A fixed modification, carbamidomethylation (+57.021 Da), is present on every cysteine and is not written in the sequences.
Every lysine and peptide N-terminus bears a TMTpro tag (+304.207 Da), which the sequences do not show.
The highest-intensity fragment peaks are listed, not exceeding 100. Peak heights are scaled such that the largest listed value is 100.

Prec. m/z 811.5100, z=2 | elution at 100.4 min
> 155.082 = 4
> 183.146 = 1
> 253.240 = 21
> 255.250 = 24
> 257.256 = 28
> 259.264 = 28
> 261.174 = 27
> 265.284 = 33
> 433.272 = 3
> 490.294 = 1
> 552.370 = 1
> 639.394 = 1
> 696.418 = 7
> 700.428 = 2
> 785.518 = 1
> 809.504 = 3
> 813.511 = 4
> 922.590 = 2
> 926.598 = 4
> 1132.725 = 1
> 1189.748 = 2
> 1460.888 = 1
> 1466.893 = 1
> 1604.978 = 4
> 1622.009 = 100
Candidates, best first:
1) QGPLLIGSTK	90%
Mods: only the fixed ones; Elemental formula: C61[13C]14H130N14[15N]4O20; Cleavages seen: 7 of 9; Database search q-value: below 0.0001; Neutral mass: 1621.005 Da; Order not fixed by the main ion series: P3-L4, T9-K10
Fragment assignments:
1622.009  parent
696.418  y4
813.511  b5
926.598  b6
433.272  b1
809.504  y5
700.428  b4
922.590  y6
1189.748  y9
639.394  y3
552.370  y2
1132.725  y8
490.294  b2
785.518  a5

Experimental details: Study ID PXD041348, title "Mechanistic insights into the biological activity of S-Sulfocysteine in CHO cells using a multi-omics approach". The sample originates from Cricetulus griseus. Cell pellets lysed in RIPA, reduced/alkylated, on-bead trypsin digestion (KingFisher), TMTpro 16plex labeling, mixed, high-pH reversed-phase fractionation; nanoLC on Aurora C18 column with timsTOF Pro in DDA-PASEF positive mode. Conditions of this sample: run type: fraction series; strain: CHO-K1 GS; material: cells; extract: tryptic peptides, high pH reversed-phase fraction; fraction: fraction 4. The proteins had been digested by trypsin. The instrument in this experiment was timsTOF Pro.